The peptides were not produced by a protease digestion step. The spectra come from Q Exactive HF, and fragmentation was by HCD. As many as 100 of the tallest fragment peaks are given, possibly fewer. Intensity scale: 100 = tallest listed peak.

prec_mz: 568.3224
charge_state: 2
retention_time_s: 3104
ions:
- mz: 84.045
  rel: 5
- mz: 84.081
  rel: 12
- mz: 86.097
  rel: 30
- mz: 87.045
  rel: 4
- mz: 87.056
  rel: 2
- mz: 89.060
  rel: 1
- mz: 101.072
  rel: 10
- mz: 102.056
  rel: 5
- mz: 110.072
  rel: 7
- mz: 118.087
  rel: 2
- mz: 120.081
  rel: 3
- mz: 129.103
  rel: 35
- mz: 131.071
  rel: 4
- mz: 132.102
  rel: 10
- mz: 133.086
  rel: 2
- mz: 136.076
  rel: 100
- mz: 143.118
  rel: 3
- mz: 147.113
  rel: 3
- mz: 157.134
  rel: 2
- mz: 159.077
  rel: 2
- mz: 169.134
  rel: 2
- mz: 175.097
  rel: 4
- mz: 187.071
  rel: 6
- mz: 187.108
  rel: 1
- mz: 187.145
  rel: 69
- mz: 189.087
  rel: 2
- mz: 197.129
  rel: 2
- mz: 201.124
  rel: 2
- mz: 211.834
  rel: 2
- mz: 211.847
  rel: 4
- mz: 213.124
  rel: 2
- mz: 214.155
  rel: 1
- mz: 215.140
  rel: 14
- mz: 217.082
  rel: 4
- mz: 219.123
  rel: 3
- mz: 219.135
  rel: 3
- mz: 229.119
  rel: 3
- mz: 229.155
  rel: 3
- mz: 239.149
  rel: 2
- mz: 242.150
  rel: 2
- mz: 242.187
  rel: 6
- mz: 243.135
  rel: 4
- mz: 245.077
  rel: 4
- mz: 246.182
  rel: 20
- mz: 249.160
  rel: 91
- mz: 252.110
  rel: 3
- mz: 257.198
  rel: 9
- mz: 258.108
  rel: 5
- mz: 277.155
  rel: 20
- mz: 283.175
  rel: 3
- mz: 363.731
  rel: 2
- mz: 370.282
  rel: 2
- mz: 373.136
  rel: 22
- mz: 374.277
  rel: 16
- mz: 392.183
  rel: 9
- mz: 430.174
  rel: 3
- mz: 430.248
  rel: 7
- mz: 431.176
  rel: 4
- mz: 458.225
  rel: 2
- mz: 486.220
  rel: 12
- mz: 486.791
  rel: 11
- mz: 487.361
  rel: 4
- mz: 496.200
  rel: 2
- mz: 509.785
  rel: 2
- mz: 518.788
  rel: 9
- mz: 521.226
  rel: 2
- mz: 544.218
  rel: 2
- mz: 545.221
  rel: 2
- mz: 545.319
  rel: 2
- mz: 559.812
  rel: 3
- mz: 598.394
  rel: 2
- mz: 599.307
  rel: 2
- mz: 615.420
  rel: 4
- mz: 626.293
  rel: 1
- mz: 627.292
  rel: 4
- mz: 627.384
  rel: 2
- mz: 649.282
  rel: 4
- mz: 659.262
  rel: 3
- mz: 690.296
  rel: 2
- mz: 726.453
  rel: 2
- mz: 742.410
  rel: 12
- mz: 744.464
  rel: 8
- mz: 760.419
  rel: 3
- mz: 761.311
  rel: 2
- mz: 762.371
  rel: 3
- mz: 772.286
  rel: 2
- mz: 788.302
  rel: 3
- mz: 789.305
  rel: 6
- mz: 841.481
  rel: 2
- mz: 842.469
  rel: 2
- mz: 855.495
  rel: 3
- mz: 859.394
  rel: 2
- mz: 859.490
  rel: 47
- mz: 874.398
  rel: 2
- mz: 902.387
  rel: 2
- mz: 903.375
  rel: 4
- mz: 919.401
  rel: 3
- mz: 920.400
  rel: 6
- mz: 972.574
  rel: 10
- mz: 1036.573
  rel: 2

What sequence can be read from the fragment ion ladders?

The precursor appears at m/z 568.3224 with charge 2+; its neutral mass is 1134.630 Da.

y ladder as read from the C-terminus, with water plus a proton (19.018) as the base:
y1 118.087: +99.069 = V
y2 246.182: +128.095 = K
y3 374.277: +128.095 = K
y4 487.361: +113.084 = L/I
y5 615.420: +128.059 = Q
y6 744.464: +129.044 = E
y7 859.490: +115.026 = D
y8 972.574: +113.084 = L/I
Whole peptide (MH+) minus the last y ion: 163.06 = Y

b series, read from the N-terminus, beginning at a proton (1.007):
b2 277.155: +276.148 = a gap, perhaps L/I + Y
b3 392.183: +115.028 = D
b4 521.226: +129.043 = E
b5 649.282: +128.056 = Q
b6 762.371: +113.089 = L/I
Spacing between the final b ion and MH+ minus water: 355.26 = an unread stretch

The matched sequence, YLDEQIKKV, has a theoretical mass of 1134.628 Da. The ladders do not distinguish L from I.

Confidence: confident
Peak annotations:
- y1, 118.087
- y2, 246.182
- y3, 374.277
- y4, 487.361
- y5, 615.420
- y6, 744.464
- y7, 859.490
- y7^2+, 430.248
- y8, 972.574
- y8^2+, 486.791
- b2, 277.155
- b3, 392.183
- b4, 521.226
- b5, 649.282
- b6, 762.371
- b8^2+, 509.785
- y2-NH3, 229.155
- y5-NH3, 598.394
- y6-H2O, 726.453
- y6-H2O^2+, 363.731
- y7-H2O, 841.481
- y7-NH3, 842.469
- a2, 249.160
- precursor-NH3^2+, 559.812
- LD-CO internal, 201.124
- QI-CO internal, 214.155
- DE-CO internal, 217.082
- LD internal, 229.119
- QI internal, 242.150
- IK internal, 242.187
- DE internal, 245.077
- KK internal, 257.198
- EQ internal, 258.108
- IKK internal, 370.282
- DEQ internal, 373.136
- LDEQ internal, 486.220
- E-H2O immonium, 84.045
- K-NH3 immonium, 84.081
- L/I immonium, 86.097
- Q immonium, 101.072
- E immonium, 102.056
- Y immonium, 136.076